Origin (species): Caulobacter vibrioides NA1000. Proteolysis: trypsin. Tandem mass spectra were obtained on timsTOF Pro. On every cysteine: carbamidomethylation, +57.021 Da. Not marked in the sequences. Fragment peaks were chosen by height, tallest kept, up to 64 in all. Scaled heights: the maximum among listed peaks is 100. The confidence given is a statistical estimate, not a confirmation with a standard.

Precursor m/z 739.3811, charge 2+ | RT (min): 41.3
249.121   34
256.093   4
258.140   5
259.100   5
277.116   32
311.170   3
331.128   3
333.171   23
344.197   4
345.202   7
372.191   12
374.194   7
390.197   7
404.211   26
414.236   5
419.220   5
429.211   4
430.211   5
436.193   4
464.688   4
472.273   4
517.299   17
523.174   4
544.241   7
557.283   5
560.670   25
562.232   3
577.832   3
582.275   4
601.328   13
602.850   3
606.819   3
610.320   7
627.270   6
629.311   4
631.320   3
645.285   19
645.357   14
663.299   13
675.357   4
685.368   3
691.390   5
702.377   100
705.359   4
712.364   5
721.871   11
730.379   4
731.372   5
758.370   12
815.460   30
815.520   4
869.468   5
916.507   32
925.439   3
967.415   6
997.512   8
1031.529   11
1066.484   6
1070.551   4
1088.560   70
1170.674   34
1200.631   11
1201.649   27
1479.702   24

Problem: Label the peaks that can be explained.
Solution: 702.377 [y7], 1088.560 [y11], 249.121 [a2], 277.116 [b2], 916.507 [y9], 815.460 [y8], 1201.649 [y12], 404.211 [y4], 333.171 [y3], 645.285 [b6-H2O], 517.299 [y5], 645.357 [y6], 601.328 [y12++], 663.299 [b6], 758.370 [b7-H2O], 372.191 [b3-H2O], 1031.529 [y10], 544.241 [b5-H2O], 390.197 [b3], 258.140 [y2-H2O], 730.379 [prec-H2O++], 429.211 [b4-H2O], 1070.551 [y11-H2O]

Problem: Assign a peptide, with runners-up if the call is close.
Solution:
  EFLGDTIGQIAGEK (99%)

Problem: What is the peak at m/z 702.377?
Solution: The signal at m/z 702.377 is annotated y7: the last 7 residues (GQIAGEK), charge 1+.

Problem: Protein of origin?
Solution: Dihydrofolate synthase/folylpolyglutamate synthase (CCNA_03655, A0A0H3CDY1), residues 171 to 184.

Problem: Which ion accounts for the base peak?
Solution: The peak at m/z 702.377 is y7: the last 7 residues (GQIAGEK), charge 1+.